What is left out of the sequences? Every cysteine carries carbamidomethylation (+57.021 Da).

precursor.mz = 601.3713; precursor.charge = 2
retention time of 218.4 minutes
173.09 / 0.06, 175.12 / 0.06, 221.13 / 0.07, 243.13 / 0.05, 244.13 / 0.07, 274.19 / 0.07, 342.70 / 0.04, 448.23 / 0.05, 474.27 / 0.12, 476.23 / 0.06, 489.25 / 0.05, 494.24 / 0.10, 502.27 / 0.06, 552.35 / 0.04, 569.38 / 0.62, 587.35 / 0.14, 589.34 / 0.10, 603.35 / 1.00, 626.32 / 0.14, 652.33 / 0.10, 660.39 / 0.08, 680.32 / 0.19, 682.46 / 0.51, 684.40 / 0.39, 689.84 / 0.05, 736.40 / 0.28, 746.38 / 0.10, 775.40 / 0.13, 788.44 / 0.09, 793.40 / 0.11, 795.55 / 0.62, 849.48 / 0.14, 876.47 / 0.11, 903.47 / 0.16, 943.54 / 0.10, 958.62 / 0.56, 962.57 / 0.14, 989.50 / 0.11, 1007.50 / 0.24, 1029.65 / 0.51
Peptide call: TAAYLIPLLAR
How sure: 0.99
Modifications: none; Chemical formula: C57H96N14O14; From protein: ATP-dependent RNA helicase, putative (BN1205_046200, V4ZCA3); Position in protein: 254-264; Species: Toxoplasma gondii; Precursor neutral mass: 1200.728 Da; Order not fixed by the main ion series: T1-A2, P7-A10
Fragment matches: 173.09: b2, 175.12: y1, 244.13: b3, 502.27: b5-H2O, 552.35: y5-NH3, 569.38: y5, 682.46: y6, 795.55: y7, 958.62: y8, 1029.65: y9
Likely also present: ENLHWLVDIPLAQQK [z=3] - 474.27: y4, 494.24: b4, 587.35: y5, 680.32: b5, 684.40: y6, 793.40: b6, 1007.50: b8

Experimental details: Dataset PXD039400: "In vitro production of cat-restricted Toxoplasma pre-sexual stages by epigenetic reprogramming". The study covers Homo sapiens and Toxoplasma gondii RH. Sample conditions: strain: RH AP2XII-1 mAID / AP2XI-2 mAID; material: infected human foreskin fibroblast cells; genotype: AP2XII-1 and AP2XI-2 conditional double knockdown (auxin-inducible degron); treatment: indole-3-acetic acid (AP2 depletion); time: 48 h; medium: DMEM with 10% fetal bovine serum. Proteolysis: trypsin. Analysis was carried out on Q Exactive HF.